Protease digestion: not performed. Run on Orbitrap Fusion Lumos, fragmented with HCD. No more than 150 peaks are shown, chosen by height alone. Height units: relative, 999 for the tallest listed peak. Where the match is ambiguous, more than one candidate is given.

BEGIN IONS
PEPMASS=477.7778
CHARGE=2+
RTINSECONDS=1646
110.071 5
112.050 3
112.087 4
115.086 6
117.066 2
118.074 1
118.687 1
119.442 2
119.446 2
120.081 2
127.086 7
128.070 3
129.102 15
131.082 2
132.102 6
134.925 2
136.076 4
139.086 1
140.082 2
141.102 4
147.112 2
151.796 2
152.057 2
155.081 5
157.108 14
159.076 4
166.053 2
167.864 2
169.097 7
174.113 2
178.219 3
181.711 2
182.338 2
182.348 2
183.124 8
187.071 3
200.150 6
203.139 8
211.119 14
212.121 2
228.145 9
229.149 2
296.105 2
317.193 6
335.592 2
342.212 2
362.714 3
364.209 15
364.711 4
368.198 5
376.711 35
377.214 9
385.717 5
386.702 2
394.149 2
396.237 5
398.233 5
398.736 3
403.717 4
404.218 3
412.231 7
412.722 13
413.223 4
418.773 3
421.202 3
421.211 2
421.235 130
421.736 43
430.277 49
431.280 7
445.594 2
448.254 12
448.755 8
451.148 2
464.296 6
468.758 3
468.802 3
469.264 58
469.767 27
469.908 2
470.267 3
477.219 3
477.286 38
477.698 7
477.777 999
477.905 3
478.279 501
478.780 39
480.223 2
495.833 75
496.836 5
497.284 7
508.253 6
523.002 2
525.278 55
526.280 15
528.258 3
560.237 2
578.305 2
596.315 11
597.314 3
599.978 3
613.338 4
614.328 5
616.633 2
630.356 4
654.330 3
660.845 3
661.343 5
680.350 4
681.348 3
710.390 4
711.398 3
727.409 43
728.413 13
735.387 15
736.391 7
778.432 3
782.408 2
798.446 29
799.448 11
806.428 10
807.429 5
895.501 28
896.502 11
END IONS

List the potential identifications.
RAPAEARAL, very high, 99%

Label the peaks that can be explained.
112.087: R-NH3 immonium, 132.102: y1, 141.102: internal-AP-CO, 169.097: internal-AP, 200.150: a2, 203.139: y2, 211.119: b2-NH3, 212.121: b2-NH3 13C, 228.145: b2, 229.149: b2 13C, 342.212: y3-NH3, 364.209: y7^2, 364.711: y7^2 13C, 368.198: b7-NH3^2, 376.711: b7^2, 377.214: b7^2 13C, 396.237: b4, 403.717: b8-NH3^2, 404.218: b8-NH3^2 13C, 412.231: b8^2, 430.277: y4, 431.280: y4 13C, 469.264: precursor-NH3^2, 469.767: precursor-NH3^2 13C, 470.267: precursor-NH3^2 13C2, 477.777: precursor^2, 478.279: precursor^2 13C, 478.780: precursor^2 13C2, 497.284: a5, 508.253: b5-NH3, 525.278: b5, 526.280: b5 13C, 578.305: b6-H2O, 596.315: b6, 597.314: b6 13C, 630.356: y6, 710.390: y7-NH3, 711.398: y7-NH3 13C, 727.409: y7, 728.413: y7 13C, 735.387: b7-NH3, 736.391: b7-NH3 13C, 798.446: y8, 799.448: y8 13C, 806.428: b8-NH3, 807.429: b8-NH3 13C

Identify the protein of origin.
POLG alternative reading frame (POLGARF, A0A3B3IS91), residues 123 to 131.